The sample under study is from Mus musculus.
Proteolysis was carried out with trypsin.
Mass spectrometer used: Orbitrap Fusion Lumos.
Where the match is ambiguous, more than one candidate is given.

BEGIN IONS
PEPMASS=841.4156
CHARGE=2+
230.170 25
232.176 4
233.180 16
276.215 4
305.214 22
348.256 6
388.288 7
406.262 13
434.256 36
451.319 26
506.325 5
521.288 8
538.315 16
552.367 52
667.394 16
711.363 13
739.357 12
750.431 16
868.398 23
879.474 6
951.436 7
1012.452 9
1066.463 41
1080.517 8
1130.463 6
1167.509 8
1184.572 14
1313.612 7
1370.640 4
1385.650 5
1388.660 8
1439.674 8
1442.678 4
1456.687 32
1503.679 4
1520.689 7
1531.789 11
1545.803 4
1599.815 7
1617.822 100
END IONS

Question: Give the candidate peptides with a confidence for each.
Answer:
  [TMTpro]-ESW[Dioxidation]EM[Oxidation]DTK[TMTpro]: probable

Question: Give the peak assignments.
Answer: {"305.214": "intact tag", "406.262": "a1", "434.256": "b1", "451.319": "y1", "521.288": "b2", "552.367": "y2", "667.394": "y3", "711.363": "a3", "739.357": "b3", "750.431": "y4-CH4SO", "868.398": "b4", "879.474": "y5-CH4SO", "951.436": "b5-CH4SO", "1066.463": "b6-CH4SO", "1130.463": "b6", "1167.509": "b7-CH4SO", "1184.572": "y7-CH4SO"}

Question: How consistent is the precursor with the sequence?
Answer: The error is +0.3 ppm relative to the theoretical m/z of 841.4154.